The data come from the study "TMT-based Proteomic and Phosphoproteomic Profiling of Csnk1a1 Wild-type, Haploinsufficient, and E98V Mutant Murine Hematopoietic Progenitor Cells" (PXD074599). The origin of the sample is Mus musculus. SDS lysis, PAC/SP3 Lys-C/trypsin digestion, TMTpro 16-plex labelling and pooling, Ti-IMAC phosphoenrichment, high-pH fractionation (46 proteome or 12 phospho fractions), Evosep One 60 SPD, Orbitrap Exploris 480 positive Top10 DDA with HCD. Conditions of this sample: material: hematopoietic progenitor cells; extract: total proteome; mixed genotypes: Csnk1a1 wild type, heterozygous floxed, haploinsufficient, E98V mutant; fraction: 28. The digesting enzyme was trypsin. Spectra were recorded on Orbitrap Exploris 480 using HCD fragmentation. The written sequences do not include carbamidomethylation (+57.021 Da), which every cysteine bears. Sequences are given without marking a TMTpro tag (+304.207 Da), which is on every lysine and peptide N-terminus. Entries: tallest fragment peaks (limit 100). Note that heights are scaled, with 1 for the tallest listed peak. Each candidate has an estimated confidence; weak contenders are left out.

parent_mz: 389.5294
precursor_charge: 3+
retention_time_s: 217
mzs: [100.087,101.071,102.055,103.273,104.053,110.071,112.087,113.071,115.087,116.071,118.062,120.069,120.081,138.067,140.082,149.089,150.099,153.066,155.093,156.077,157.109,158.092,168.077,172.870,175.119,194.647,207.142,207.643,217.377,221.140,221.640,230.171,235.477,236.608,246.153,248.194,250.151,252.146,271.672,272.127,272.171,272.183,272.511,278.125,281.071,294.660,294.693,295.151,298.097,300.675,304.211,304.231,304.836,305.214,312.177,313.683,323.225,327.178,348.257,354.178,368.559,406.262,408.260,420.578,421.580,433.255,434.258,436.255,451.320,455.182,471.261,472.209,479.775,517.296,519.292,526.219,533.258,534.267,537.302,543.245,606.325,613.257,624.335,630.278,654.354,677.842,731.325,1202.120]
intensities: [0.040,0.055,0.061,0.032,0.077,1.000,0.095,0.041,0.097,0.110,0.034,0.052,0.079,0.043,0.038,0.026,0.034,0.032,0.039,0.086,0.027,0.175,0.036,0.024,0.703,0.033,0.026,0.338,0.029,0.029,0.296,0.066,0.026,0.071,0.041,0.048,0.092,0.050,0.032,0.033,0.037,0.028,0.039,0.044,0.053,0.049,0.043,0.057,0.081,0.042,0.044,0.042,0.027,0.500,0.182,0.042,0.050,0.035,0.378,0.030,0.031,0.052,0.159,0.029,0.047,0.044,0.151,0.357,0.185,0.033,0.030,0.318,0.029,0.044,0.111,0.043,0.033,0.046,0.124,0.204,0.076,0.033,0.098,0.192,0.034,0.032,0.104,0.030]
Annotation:
mz,ion
104.053,Imm-M
110.071,Imm-H
112.087,Imm-R-NH3
157.109,y1-H2O+
158.092,y1-NH3+
175.119,y1+
236.608,y3++
272.127,y4++
295.151,y2-NH3+
298.097,int. CH
305.214,intact tag
312.177,y2+
408.260,a1+
436.255,b1+
455.182,y3-NH3+
472.209,y3+
519.292,b2-H2O+
526.219,y4-NH3+
537.302,b2+
543.245,y4+
606.325,b3-H2O+
613.257,y5-NH3+
624.335,b3+
630.278,y5+
731.325,y6+
Peptide candidates:
#1 MTSACHR [0.99]
Modifications: only the fixed ones
Formula: C40[13C]7H80N14[15N]2O14S2
Calculated monoisotopic mass: 1165.5657 Da
Precursor mass error: +0.6 ppm
From protein: Mitochondrial import inner membrane translocase subunit Tim10 (Timm10, P62073)
Residues: 25-31
Measured neutral mass: 1165.566 Da
Residues the ladder does not order: none